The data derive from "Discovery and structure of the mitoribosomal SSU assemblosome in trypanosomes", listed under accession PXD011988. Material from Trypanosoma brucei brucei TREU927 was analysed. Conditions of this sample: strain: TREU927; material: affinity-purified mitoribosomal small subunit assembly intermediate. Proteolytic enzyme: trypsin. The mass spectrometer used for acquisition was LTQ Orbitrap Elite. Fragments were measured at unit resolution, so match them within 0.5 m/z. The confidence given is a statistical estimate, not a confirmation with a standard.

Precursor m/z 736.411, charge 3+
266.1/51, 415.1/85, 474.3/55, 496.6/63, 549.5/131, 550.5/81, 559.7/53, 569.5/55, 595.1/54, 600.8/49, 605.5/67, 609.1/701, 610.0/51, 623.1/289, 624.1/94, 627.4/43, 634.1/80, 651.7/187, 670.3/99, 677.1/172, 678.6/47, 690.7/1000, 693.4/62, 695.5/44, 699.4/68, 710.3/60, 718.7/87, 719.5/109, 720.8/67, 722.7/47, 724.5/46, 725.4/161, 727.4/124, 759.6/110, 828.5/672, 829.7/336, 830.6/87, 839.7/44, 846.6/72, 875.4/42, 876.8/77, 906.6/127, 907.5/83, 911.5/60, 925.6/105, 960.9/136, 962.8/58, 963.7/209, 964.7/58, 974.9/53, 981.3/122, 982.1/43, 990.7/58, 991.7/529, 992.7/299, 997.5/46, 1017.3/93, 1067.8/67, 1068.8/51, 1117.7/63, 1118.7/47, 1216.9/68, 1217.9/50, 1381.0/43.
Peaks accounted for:
ion	m/z
y(7)	828.5
y(7) 2+	415.1
y(8)	991.7
y(11) 2+	623.1
y(12) 2+	651.7
y(13) 2+	725.4
b(5)	549.5
b(7)	759.6
b(8)	906.6
b(9)	963.7
b(11)	1117.7
b(12)	1216.9
b(12) 2+	609.1
b(13) 2+	690.7
b(18) 2+	960.9
b(19) 2+	1017.3
y(7) M+1	829.7
b(8) M+1	907.5
b(9) M+1	964.7
y(8) M+1	992.7
b(11) M+1	1118.7
b(12) M+1	1217.9
Top candidate: HQIGLPLFGPGVYPLC(cam)VALR
Estimated probability: 99%
Other possibilities: none
Modifications: carbamidomethylation on C16; Elemental formula: C104H163N27O24S; Monoisotopic mass: 2206.2085 Da; Intensity explained: 66%; Bond coverage: 9 of 19; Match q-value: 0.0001; Protein match: Uncharacterized protein (Tb05.26K5.20, Q57ZY2); Residues: 291-310; Organism: Trypanosoma brucei; Order taken from the database: H1-L5, P6-L7, P10-G11, P14-A18